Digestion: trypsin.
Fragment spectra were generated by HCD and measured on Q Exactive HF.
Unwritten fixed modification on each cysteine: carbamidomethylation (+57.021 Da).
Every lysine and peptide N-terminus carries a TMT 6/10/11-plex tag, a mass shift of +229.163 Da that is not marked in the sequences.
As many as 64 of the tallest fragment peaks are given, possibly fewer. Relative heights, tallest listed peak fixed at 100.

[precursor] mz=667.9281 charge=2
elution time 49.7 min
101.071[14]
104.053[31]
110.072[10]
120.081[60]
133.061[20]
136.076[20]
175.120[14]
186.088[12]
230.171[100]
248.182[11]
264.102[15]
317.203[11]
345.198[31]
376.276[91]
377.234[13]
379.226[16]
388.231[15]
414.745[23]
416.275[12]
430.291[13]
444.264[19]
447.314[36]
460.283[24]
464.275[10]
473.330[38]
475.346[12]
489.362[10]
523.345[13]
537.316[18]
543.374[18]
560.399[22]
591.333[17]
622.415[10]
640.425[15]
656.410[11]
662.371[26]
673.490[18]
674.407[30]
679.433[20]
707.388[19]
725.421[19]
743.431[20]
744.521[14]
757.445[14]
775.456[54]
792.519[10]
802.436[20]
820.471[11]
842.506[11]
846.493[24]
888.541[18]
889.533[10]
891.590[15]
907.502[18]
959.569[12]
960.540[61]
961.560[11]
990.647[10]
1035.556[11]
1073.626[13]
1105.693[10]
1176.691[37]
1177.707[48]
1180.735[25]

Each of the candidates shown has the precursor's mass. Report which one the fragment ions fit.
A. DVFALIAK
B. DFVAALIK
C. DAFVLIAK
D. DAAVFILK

DVFALIAK (A).

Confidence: secure, 99%
Peak labels:
- 120.081: F immonium
- 230.171: intact tag
- 317.203: a1
- 345.198: b1
- 376.276: y1
- 416.275: a2
- 430.291: y2-17
- 444.264: b2
- 447.314: y2
- 543.374: y3-17
- 560.399: y3
- 591.333: b3
- 662.371: b4
- 673.490: y4
- 744.521: y5
- 757.445: b5-18
- 775.456: b5
- 888.541: b6
- 891.590: y6
- 959.569: b7
- 990.647: y7